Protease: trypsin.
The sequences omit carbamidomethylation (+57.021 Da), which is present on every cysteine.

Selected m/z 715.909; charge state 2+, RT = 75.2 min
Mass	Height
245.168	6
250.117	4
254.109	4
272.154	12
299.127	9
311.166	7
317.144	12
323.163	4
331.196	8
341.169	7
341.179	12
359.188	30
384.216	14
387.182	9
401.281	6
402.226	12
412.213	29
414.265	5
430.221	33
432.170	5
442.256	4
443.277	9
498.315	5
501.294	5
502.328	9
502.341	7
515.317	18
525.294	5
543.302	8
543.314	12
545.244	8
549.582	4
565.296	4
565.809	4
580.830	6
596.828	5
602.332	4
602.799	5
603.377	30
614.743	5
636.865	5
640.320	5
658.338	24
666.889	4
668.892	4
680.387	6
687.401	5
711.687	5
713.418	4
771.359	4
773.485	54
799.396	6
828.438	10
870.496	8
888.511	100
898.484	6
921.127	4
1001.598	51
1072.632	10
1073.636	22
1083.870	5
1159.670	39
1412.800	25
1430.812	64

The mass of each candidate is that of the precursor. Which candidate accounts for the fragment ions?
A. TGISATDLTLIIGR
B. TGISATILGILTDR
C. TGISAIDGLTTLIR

C, i.e. TGISAIDGLTTLIR. Series b and y, matched ions: 6 for A, 6 for B and 14 for C.

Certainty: 99%
Explained peaks:
- 888.511: y8
- 1430.812: precursor
- 773.485: y7
- 1001.598: y9
- 1159.670: y11
- 430.221: b5
- 603.377: y5
- 359.188: b4
- 412.213: b5-H2O
- 658.338: b7
- 515.317: a6
- 543.314: b6
- 341.179: b4-H2O
- 828.438: b9
- 1072.632: y10
- 331.196: a4
- 870.496: y8-H2O
- 502.341: y4
- 401.281: y3
- 525.294: b6-H2O
- 640.320: b7-H2O
- 501.294: y9²⁺